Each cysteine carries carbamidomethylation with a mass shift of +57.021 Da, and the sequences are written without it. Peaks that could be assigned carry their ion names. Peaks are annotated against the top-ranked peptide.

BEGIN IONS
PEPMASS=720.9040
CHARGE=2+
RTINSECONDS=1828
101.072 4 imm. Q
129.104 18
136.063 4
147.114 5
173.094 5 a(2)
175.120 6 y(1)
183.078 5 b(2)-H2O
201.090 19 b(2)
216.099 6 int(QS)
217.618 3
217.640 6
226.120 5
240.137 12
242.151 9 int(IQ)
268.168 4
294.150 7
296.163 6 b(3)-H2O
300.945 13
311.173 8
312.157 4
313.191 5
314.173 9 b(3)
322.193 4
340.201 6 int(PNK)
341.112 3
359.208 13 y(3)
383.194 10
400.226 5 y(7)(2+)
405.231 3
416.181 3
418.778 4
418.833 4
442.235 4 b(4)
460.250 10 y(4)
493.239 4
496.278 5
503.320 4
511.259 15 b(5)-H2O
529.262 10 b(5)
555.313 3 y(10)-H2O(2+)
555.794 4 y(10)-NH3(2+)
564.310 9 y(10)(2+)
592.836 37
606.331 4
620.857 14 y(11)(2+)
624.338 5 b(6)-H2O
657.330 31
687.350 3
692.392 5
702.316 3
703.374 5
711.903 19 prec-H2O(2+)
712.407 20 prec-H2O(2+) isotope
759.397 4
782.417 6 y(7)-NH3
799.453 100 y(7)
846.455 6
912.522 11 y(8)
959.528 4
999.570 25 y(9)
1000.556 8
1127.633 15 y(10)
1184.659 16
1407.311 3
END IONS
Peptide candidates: {"EAIQSIPNKTPSR": "99%"}
PTMs: none
Calculated monoisotopic mass: 1439.7732 Da
Bonds covered: 8 of 12
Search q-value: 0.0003
Protein: Cytosine-specific methyltransferase (MX635_10185, A0AAW8RAS8)
Stretches of unproven order: E1-A2, P7-K9, P11-S12

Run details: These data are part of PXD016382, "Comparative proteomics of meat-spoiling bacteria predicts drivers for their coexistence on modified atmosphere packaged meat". Recorded for this sample: material: bacterial cells; medium: meat simulation medium; time: exponential growth phase. Protease: trypsin. Mass spectrometer Q Exactive HF-X, fragmentation HCD.